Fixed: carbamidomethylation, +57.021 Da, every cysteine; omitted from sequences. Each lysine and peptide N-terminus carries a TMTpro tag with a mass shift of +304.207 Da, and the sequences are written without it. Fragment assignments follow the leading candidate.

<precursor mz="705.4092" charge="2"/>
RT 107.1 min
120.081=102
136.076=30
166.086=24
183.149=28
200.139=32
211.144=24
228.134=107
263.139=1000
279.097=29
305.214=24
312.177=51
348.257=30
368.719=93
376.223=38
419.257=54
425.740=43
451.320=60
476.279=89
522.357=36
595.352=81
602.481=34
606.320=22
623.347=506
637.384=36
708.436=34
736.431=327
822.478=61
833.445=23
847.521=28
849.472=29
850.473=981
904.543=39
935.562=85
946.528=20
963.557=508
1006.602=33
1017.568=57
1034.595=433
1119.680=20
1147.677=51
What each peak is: 120.08 imm(F), 166.09 y1, 183.15 int(LP-CO), 200.14 int(LN-CO), 211.14 int(LP), 228.13 int(LN), 263.14 y2, 305.21 whole tag, 376.22 y3, 419.26 b1, 476.28 b2, 595.35 a3, 606.32 b3-NH3, 623.35 b3, 708.44 a4, 736.43 b4, 822.48 a5, 833.45 b5-NH3, 850.47 b5, 935.56 a6, 946.53 b6-NH3, 963.56 b6, 1006.60 a7, 1017.57 b7-NH3, 1034.60 b7, 1119.68 a8, 1147.68 b8
Leading candidate: NGFLNLALPF (firm, 99%)
Theoretical neutral mass: 1408.8039 Da
Error: -0.1 ppm
Intensity explained: 90%
Order not fixed by the main ion series: none

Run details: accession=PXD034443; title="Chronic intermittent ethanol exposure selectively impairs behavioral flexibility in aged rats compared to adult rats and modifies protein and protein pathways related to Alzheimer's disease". The sample was obtained from Rattus norvegicus. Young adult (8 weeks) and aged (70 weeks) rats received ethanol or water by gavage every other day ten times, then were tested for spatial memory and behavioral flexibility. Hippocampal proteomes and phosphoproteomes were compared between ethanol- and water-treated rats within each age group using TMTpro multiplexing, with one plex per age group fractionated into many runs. Conditions of this sample: material: hippocampus; time: aged (70 weeks old at start); tmt mix: ethanol gavage and water gavage rats; fraction: 21. For digestion, trypsin was used. Instrument = Q Exactive HF.